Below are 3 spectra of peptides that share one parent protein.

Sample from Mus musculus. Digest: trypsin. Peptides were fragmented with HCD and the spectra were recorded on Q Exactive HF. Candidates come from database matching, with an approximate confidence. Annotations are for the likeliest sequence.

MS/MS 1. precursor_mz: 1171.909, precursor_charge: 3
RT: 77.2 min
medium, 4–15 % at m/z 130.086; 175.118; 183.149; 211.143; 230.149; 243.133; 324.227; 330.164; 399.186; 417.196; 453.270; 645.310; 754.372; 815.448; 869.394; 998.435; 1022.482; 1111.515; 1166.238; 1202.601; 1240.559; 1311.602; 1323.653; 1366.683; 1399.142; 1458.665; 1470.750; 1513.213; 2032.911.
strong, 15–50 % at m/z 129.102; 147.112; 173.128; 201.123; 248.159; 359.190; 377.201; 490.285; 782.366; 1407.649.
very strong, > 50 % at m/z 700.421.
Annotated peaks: {"147.112": "y1 +K", "248.159": "y2 +T", "377.201": "y3 +E", "490.285": "y4 +L", "700.421": "y6 +PL", "815.448": "y7 +D", "1470.750": "y14", "1366.683": "y25 2+", "201.123": "b2 +SL", "330.164": "b3 +E", "417.196": "b4 +S", "645.310": "b6 +LD", "782.366": "b7 +H", "869.394": "b8 +S", "998.435": "b9 +E", "1111.515": "b10 +I", "1240.559": "b11 +E", "1311.602": "b12 +A", "1458.665": "b13 +F", "1022.482": "b18 2+", "1407.649": "b26 2+", "129.102": "y1-H2O", "130.086": "y1-NH3", "230.149": "y2-H2O", "359.190": "y3-H2O", "399.186": "b4-H2O", "1399.142": "b26-NH3 2+", "173.128": "a2", "754.372": "a7", "1166.238": "precursor-NH3 3+", "183.149": "int. PL-CO", "211.143": "int. PL", "243.133": "int. LE", "324.227": "int. PLL", "453.270": "int. PLLE"}
Peptide: SLESLDHSEIEAFSNVERPSVEGSVDPLLETK
Posterior probability: 99%

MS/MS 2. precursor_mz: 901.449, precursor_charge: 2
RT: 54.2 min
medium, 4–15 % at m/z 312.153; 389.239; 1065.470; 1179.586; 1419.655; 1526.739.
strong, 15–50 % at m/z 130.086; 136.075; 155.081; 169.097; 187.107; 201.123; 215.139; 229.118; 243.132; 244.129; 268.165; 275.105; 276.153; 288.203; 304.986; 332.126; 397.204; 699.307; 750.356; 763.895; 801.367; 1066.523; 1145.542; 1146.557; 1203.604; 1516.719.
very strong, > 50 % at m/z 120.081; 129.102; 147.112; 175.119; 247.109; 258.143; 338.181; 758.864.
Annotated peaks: {"147.112": "y1 +K", "276.153": "y2 +E", "389.239": "y3 +L", "1066.523": "y9", "1203.604": "y10 +H", "1419.655": "y12 +SE", "1516.719": "y13 +P", "758.864": "y13 2+", "187.107": "b2 +VS", "1526.739": "b14", "129.102": "y1-H2O", "130.086": "y1-NH3", "258.143": "y2-H2O", "750.356": "y13-NH3 2+", "169.097": "b2-H2O", "268.165": "b3-H2O", "201.123": "int. LS", "215.139": "int. LE-CO", "243.132": "int. LE", "120.081": "imm F"}
Peptide: VSVPSEHSENLSFLEK
Posterior probability: 99%

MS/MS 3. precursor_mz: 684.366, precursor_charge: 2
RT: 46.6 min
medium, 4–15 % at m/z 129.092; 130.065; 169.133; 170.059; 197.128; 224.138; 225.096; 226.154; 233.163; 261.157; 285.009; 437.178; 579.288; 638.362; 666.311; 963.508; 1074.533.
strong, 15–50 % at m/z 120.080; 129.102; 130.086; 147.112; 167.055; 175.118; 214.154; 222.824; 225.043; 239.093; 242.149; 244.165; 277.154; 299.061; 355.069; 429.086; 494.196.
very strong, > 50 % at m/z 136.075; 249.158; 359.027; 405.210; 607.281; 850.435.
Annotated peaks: {"147.112": "y1 +K", "244.165": "y2 +P", "638.362": "y6", "850.435": "y8 +PD", "963.508": "y9 +I", "277.154": "b2 +YI", "405.210": "b3 +Q", "129.102": "y1-H2O", "130.086": "y1-NH3", "226.154": "y2-H2O", "249.158": "a2", "214.154": "int. IQ-CO", "225.096": "int. SH", "242.149": "int. IQ", "437.178": "int. PDSH", "494.196": "int. PDSHG", "607.281": "int. PDSHGI", "136.075": "imm Y"}
Peptide: YIQIPDSHGIPK
Posterior probability: 99%

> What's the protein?
Protein TASOR 2 (Tasor2, Q5DTT3).